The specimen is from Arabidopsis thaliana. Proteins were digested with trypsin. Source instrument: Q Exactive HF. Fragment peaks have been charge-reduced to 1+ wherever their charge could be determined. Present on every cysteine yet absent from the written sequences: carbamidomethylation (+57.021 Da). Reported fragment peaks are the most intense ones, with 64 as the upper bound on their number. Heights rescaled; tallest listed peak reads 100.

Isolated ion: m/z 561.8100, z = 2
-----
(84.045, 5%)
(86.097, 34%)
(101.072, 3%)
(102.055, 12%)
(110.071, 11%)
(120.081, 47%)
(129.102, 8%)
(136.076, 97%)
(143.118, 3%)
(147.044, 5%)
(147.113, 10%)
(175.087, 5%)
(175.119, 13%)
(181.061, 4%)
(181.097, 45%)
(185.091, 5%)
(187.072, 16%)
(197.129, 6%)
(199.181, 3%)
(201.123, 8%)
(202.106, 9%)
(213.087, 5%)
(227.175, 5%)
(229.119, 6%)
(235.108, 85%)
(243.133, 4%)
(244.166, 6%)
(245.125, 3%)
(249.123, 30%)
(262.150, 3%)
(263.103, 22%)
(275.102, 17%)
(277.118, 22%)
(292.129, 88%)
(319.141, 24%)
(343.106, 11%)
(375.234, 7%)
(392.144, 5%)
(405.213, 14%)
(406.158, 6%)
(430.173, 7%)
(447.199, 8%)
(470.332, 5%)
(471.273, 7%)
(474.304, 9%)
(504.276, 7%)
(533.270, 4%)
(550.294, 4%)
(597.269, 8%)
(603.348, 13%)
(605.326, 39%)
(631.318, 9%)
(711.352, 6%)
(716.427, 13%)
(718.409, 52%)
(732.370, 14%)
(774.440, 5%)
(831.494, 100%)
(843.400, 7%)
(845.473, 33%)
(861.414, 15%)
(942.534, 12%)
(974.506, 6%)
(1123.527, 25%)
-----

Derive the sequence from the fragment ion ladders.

From precursor m/z 561.8100 and charge 2+, the neutral mass comes to 1121.605 Da.

The y-ion series, read from the C-terminus, with a start of 19.018 (water plus a proton):
y1 175.119: +156.101 = R
y2 262.150: +87.031 = S
y3 375.234: +113.084 = L/I
y4 504.276: +129.042 = E
y5 605.326: +101.050 = T
y6 718.409: +113.083 = L/I
y7 831.494: +113.085 = L/I
Intact peptide (MH+) less the final y ion: 291.12 = possibly Q + Y (order not shown)

From a start of one proton (1.007), the b ions read from the N-terminal end:
b2 292.129: +291.122 = possibly Q + Y (order not shown)
b3 405.213: +113.084 = L/I

Combined: [gap 291.122]LLTELSR. These steps give only the mass of each gap. L = Leu or Ile.

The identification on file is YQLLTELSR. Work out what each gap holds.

291.122 = YQ (calculated 291.122)
The whole peptide comes to 1121.608 Da, against 1121.605 measured.

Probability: 99%
Labelled peaks: {"84.045": "imm E-H2O", "86.097": "imm L/I", "101.072": "imm Q", "102.055": "imm E", "136.076": "imm Y", "175.119": "y1", "199.181": "int(LL-CO)", "201.123": "int(LS)", "227.175": "int(LL)", "243.133": "int(EL)", "245.125": "y2-NH3", "262.150": "y2", "275.102": "b2-NH3", "292.129": "b2", "375.234": "y3", "405.213": "b3", "471.273": "y8-H2O²⁺", "504.276": "y4", "605.326": "y5", "718.409": "y6", "831.494": "y7", "942.534": "y8-NH3"}